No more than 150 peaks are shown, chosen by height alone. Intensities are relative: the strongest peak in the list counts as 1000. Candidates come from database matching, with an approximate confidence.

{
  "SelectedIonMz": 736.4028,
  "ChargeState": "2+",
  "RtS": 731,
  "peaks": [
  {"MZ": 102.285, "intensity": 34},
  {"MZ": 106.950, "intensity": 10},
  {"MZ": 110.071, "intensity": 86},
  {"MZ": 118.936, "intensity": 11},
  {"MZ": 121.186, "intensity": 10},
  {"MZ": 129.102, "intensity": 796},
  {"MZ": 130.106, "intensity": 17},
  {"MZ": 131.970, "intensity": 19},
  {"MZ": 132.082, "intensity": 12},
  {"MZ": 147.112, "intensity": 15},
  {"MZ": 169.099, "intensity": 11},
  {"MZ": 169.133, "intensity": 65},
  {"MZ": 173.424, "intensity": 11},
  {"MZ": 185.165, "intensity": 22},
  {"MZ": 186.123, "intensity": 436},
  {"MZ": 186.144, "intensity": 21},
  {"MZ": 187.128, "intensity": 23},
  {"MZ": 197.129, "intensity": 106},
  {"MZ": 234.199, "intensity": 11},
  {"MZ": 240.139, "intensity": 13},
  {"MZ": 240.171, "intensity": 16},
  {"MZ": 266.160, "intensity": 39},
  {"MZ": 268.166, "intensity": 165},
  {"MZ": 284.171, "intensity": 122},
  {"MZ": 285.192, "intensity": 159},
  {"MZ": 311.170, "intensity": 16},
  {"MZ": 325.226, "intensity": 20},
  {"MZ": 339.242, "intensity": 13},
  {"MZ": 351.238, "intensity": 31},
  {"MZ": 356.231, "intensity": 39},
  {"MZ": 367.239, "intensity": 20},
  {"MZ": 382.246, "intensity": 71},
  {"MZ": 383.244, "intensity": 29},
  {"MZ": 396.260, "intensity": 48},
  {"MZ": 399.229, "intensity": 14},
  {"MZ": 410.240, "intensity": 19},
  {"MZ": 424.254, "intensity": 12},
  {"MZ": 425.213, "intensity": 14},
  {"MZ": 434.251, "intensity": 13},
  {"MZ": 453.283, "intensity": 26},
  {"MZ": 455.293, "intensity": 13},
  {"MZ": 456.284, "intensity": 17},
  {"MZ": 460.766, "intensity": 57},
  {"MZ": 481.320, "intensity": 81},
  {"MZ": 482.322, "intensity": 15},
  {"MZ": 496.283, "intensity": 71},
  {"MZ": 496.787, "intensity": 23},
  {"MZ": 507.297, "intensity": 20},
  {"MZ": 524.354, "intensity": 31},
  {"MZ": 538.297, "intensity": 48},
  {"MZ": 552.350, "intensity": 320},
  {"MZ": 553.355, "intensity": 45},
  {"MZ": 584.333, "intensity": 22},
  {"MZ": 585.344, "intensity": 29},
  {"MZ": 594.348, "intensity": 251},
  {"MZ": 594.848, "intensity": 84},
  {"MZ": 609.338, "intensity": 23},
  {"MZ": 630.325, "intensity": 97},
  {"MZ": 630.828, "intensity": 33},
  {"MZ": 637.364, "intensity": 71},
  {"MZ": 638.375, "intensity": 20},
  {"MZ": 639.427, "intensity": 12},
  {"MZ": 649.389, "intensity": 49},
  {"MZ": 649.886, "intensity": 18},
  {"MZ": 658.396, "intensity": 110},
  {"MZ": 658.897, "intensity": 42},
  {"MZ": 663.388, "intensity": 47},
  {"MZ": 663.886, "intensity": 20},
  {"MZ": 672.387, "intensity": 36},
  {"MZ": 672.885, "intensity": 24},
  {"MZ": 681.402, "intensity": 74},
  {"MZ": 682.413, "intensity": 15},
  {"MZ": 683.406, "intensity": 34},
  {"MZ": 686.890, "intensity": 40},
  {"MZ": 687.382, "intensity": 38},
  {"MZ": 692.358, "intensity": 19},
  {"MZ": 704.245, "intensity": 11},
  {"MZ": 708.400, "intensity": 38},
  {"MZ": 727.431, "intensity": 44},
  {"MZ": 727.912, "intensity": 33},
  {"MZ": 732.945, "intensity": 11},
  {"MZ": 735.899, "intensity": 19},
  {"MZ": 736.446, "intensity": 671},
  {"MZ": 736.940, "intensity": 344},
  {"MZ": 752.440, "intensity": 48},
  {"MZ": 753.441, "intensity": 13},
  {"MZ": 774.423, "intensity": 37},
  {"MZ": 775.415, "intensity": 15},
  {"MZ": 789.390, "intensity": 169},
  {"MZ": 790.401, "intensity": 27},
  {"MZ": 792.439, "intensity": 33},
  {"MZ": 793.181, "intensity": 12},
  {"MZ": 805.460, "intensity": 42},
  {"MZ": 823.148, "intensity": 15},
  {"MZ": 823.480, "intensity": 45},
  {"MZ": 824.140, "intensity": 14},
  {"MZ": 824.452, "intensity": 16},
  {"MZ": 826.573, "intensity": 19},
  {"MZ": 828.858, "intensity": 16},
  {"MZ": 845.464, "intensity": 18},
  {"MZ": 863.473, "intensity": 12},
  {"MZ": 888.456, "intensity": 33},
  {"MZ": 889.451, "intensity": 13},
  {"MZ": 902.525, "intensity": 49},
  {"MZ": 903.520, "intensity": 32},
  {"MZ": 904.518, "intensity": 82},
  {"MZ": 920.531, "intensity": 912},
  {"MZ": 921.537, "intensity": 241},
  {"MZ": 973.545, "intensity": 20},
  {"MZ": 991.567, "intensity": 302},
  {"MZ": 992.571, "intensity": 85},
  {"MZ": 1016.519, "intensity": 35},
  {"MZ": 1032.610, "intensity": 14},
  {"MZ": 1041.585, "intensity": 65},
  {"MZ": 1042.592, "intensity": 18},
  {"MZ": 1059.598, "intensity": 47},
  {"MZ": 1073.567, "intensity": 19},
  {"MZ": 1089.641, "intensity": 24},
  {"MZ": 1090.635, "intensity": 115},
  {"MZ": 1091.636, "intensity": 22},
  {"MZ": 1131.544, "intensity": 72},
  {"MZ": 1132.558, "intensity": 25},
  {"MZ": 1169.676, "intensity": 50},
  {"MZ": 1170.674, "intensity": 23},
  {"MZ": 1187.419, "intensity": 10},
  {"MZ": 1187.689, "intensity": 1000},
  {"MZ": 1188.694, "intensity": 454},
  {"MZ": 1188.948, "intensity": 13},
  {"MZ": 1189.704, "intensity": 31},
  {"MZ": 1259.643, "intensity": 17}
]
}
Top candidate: VLKDQVPEEMRK
Conf.: fairly confident, 90%
Modifications: none
Precursor error: +3.1 ppm
Intensity explained: 14%
Bonds covered: 7 of 11
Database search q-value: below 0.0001
Neutral mass: 1470.791 Da
Residues the ladder does not order: V1-L2, P7-E9, M10-R11
Peak assignments: y1-H2O = 129.102, y1-H2O isotope = 130.106, y1 = 147.112, a2 = 185.165, y3 = 434.251, b4 = 456.284, b5 = 584.333, y10^2 = 630.325, y10^2 isotope = 630.828, b6 = 683.406, y6 = 789.390, y7 = 888.456, y8 = 1016.519, y9 = 1131.544, y10 = 1259.643
Probably co-isolated: VGKPVAPAAGQLVHK [z=2] - y2 = 284.171, b3 = 285.192, b4 = 382.246, b6 = 552.350, y6 = 681.402, y7 = 752.440, y8 = 823.480, y9 = 920.531, y10 = 991.567, b12 = 1089.641, y11 = 1090.635, y12 = 1187.689

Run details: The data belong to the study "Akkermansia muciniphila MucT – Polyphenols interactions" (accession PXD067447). Species sampled: Akkermansia muciniphila ATCC BAA-835. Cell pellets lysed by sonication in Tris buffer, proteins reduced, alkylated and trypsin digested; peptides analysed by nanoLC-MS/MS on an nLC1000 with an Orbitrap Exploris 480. The sample: strain: MucT (ATCC BAA-835); material: cells; medium: basal medium; treatment: vehicle control; time: 21 h. Digestion: trypsin. The instrument was Orbitrap Exploris 480, and the fragmentation method was HCD.